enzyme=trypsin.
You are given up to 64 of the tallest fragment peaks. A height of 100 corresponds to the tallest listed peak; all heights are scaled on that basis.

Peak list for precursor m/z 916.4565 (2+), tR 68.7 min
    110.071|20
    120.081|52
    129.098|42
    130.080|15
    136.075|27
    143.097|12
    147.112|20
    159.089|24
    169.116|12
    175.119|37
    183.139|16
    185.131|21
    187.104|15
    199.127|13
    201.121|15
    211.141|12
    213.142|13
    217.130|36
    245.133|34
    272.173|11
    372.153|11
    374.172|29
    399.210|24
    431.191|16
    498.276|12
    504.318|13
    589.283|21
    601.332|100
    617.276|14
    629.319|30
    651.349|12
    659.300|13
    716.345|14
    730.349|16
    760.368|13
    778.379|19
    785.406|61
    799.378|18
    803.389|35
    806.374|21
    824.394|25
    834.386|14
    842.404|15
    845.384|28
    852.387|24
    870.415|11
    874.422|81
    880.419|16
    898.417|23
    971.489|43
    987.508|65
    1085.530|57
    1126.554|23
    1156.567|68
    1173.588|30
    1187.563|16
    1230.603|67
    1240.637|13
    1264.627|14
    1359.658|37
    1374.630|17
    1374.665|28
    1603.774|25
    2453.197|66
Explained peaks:
175.119  y1
601.332  y5
716.345  y6
803.389  y7
874.422  y8
987.508  y9
1173.588  y10
1230.603  y11
1359.658  y12
1603.774  y14
659.300  b6
845.384  b7
374.172  y3-NH3
1156.567  y10-NH3
201.121  a2
431.191  internal PFEG
120.081  immonium F
159.089  immonium W
Peptide matches: {"IDPFEGWIASDPITDR": "high, 90%"}
Monoisotopic mass: 1830.8788 Da; Share of listed intensity explained: 42%; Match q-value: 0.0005; Precursor neutral mass: 1830.898 Da; Order not fixed by the main ion series: I1-D2, P3-F4, P12-D15